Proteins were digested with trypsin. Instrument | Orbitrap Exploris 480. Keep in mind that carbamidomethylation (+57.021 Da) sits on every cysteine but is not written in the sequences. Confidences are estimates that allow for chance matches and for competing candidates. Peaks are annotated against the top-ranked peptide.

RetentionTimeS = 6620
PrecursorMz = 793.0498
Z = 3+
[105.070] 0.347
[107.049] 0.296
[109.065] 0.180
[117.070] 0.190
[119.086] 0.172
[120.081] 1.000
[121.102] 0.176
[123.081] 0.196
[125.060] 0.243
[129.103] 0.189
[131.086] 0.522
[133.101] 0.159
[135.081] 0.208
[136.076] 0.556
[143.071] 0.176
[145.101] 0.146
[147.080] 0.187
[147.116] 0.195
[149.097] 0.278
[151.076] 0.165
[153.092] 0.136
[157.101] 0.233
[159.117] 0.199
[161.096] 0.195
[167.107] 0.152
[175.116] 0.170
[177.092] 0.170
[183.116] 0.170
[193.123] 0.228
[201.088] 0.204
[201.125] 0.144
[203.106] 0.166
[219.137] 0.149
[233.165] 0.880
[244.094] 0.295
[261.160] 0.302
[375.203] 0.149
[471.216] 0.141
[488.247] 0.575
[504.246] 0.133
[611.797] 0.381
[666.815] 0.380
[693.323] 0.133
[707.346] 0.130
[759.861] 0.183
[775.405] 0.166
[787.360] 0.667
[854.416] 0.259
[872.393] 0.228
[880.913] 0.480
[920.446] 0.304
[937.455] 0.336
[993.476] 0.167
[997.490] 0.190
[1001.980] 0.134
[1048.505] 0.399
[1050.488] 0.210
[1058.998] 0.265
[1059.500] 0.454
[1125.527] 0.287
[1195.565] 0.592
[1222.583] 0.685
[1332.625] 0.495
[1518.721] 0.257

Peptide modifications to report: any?
No.

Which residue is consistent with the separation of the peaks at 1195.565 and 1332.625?
Gap: 137.060 | Match: histidine (H) | Residue mass: 137.059

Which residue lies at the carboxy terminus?
That is arginine (R).

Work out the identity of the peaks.
175.116	y1 +R
920.446	y8
1048.505	y9 +Q
1195.565	y10 +F
1332.625	y11 +H
666.815	y11 2+
1518.721	y12 +W
759.861	y12 2+
880.913	y14 2+ +NQ
937.455	y15 2+ +I
1001.980	y16 2+ +E
1058.998	y17 2+ +N
261.160	b2 +LF
375.203	b3 +N
504.246	b4 +E
872.393	y14-NH3 2+
1050.488	y17-NH3 2+
233.165	a2
201.125	int(TV)
244.094	int(NE)
471.216	int(WHF)
120.081	imm. F
1059.500	y17 2+ 13C

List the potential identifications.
{"LFNEINQWHFQNENTSTVR": "99%"}

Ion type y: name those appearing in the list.
y1, y8, y9, y10, y11, y12, y14, y15, y16 and y17.

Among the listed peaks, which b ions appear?
b2, b3 and b4.

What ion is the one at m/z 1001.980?
The ion observed at m/z 1001.980 is y16 2+. It represents the last 16 residues (EINQWHFQNENTSTVR), charge 2+.